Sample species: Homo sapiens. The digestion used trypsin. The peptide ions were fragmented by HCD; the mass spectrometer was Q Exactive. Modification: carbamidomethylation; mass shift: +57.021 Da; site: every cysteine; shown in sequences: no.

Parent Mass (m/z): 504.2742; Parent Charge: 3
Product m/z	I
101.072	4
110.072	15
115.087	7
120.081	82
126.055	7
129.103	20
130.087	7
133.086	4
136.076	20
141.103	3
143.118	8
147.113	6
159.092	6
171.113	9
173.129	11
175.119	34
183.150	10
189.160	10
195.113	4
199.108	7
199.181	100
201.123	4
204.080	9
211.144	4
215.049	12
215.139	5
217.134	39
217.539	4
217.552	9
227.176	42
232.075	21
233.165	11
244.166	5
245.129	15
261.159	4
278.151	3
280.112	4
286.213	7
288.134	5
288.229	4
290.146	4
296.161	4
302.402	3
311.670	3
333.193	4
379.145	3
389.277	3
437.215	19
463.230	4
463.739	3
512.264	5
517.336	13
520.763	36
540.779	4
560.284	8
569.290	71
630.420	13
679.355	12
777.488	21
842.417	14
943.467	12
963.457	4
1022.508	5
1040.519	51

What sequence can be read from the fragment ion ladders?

Taking the precursor at m/z 504.2742 with its charge of 3+, we get a neutral mass of 1509.801 Da.

y-ion series, C-terminus onward, starting at 19.018 (water plus a proton):
y1 175.119: +156.101 = R
y2 290.146: +115.027 = D
y3 437.215: +147.069 = F
y ion 679.355: +242.140 = a gap consistent with E + L/I, or K + N
y ion 842.417: +163.062 = Y
y ion 943.467: +101.050 = T
y ion 1040.519: +97.052 = P
Delta mass, final y ion to intact peptide (MH+): 470.29 = an open gap

Putting the steps together: <gap 470.29>PTY<gap 242.140>FDR. This is not a full sequence.

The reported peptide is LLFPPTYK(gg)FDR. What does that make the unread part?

470.29 = LLFP (calculated 470.289)
242.140 = K(gg) (calculated 242.138)
Calculated mass 1509.798 Da; observed 1509.801 Da.

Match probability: 99%
Peak labels:
m/z 175.119: y1
m/z 290.146: y2
m/z 437.215: y3
m/z 679.355: y4
m/z 842.417: y5
m/z 943.467: y6
m/z 1040.519: y7
m/z 520.763: y7²⁺
m/z 569.290: y8²⁺
m/z 227.176: b2
m/z 463.230: y6-H2O²⁺
m/z 1022.508: y7-H2O
m/z 560.284: y8-H2O²⁺
m/z 199.181: a2
m/z 171.113: int(PT-CO)
m/z 195.113: int(PP)
m/z 199.108: int(PT)
m/z 217.134: int(FP-CO)
m/z 233.165: int(LF-CO)
m/z 245.129: int(FP)
m/z 261.159: int(LF)
m/z 278.151: int(PPT-H2O)
m/z 296.161: int(PPT)
m/z 120.081: imm(F)
m/z 136.076: imm(Y)